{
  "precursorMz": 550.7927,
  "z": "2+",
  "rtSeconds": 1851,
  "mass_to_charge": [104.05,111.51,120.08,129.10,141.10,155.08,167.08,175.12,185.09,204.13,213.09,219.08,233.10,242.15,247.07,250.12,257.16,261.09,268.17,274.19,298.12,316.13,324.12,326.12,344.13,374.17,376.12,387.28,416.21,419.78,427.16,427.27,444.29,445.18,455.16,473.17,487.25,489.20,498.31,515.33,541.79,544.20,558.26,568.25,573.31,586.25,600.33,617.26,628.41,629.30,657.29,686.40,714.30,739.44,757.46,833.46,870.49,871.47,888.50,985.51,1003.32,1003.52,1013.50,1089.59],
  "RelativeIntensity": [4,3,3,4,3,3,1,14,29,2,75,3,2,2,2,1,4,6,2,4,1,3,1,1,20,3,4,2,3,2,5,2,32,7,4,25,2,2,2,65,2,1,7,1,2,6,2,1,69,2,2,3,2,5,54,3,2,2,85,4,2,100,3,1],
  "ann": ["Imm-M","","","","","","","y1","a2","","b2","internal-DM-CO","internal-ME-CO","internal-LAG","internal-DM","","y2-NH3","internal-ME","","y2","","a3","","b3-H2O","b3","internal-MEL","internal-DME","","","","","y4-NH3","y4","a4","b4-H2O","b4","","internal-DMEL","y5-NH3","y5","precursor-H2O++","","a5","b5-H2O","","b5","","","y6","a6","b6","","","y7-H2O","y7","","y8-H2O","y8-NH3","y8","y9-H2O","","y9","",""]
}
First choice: PDMELAGIVR (prob. 99%)
Monoisotopic mass: 1099.5696 Da; Precursor error: +1.2 ppm; Matched intensity: 92%; Cleavages seen: 8 of 9; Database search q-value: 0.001; From protein: Meso-diaminopimelate D-dehydrogenase (Amuc_0581, B2UPE1); Residues: 24-33; Protein's organism: Akkermansia muciniphila; Precursor neutral mass: 1099.571 Da; Peptide ends: one end was not made by the enzyme; Order not fixed by the main ion series: G7-I8

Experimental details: Species sampled: Akkermansia muciniphila ATCC BAA-835. Sample details: strain: MucT (ATCC BAA-835); material: cells; medium: basal medium; treatment: vehicle control; time: 21 h. The proteins were cleaved with trypsin. MS instrument: Orbitrap Exploris 480 | fragmentation: HCD.